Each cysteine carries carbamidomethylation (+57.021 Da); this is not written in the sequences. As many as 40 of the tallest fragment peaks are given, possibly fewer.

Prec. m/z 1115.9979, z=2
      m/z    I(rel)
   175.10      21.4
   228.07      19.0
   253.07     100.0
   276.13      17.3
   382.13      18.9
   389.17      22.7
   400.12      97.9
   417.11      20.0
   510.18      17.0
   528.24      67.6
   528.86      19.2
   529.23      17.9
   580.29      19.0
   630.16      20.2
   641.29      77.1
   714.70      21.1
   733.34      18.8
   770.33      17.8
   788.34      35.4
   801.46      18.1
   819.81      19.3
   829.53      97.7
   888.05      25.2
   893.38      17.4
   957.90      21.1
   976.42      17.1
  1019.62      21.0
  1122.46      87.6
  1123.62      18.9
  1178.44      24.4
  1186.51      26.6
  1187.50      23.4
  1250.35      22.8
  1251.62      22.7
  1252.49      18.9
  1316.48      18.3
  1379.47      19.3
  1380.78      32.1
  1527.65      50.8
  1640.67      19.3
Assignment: DHFQLFQEPEYQEM[+15.9949]FAR
Certainty: 0.90
Next best: -
Modifications: oxidation on M14; Molecular formula: C101H139N25O31S; Calculated monoisotopic mass: 2229.9790 Da; Error: +1.0 ppm; Backbone bonds with an ion: 7 of 16; Taxon: Trichodesmium erythraeum; Measured neutral mass: 2229.981 Da; Order not fixed by the main ion series: D1-H2, Q7-E8, P9-A16
Labelled peaks:
mz,ion
175.10,y1
228.07,y2-H2O
253.07,b2
382.13,b3-H2O
400.12,b3
510.18,b4-H2O
528.24,b4
641.29,b5
770.33,b6-H2O
788.34,b6
1186.51,y9
1187.50,y9 iso1

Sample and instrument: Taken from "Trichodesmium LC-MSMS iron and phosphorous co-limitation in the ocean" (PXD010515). Biological source: Trichodesmium erythraeum IMS101. Sample conditions: strain: IMS101. The digesting enzyme was trypsin. The mass spectrometer was Orbitrap Fusion. Expect fragment mass errors of up to 0.5 m/z.